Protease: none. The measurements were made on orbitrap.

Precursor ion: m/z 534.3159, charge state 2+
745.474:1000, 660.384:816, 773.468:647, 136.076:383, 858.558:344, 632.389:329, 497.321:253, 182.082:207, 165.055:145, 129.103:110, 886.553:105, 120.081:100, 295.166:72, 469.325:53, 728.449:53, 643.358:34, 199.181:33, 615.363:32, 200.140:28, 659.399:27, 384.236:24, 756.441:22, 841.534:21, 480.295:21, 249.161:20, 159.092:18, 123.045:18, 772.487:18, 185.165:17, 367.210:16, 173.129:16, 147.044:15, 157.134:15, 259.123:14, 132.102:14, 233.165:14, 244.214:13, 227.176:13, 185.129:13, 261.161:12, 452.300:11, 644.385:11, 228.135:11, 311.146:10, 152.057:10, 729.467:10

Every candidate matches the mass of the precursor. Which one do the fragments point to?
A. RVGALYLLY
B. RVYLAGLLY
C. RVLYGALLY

Answer: A
Compare the matched b and y ions: 8 for A, 5 for B and 5 for C.

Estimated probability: 0.99
Identified fragments: 136.076 -> imm(Y), 157.134 -> int AL-CO, 182.082 -> y1, 185.129 -> int AL, 199.181 -> int LL-CO, 227.176 -> int LL, 228.135 -> int VGA, 249.161 -> b5++, 295.166 -> y2, 367.210 -> b4-NH3, 384.236 -> b4, 469.325 -> a5, 480.295 -> b5-NH3, 497.321 -> b5, 632.389 -> a6, 643.358 -> b6-NH3, 660.384 -> b6, 745.474 -> a7, 756.441 -> b7-NH3, 773.468 -> b7, 858.558 -> a8, 886.553 -> b8